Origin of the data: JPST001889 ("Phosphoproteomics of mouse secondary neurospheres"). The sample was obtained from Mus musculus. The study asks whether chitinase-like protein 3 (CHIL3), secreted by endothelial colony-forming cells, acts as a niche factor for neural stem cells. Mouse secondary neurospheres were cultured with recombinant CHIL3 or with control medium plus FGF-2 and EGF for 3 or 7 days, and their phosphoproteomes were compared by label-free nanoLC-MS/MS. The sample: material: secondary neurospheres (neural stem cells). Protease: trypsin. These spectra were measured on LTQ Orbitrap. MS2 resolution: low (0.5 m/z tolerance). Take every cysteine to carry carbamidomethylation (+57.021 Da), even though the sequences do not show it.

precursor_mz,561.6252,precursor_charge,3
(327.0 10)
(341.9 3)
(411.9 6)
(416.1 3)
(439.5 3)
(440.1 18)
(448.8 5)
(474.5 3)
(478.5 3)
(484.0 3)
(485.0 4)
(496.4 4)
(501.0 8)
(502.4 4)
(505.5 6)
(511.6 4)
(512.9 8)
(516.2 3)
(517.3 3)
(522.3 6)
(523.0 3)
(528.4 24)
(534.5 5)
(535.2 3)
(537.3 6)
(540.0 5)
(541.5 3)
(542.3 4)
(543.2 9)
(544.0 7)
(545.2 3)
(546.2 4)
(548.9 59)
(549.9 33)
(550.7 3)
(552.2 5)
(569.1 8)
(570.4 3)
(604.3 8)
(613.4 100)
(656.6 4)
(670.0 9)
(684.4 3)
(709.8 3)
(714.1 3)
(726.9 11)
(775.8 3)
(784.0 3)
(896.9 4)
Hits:
1. ETNLESLPLVDTHSK [0.90]
Modified residues: none; Calculated monoisotopic mass: 1681.8523 Da; Explained intensity: 47%; Bonds covered: 5 of 14; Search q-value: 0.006; From protein: Vimentin (Vim, P20152); Taxon: Mus musculus
Interpreted peaks: 327.0: b3-H2O+ | 448.8: y8++ | 505.5: y9++ | 548.9: y10++ or b10++ | 604.3: y11-H2O++ | 613.4: y11++ | 670.0: y12++ | 726.9: y13++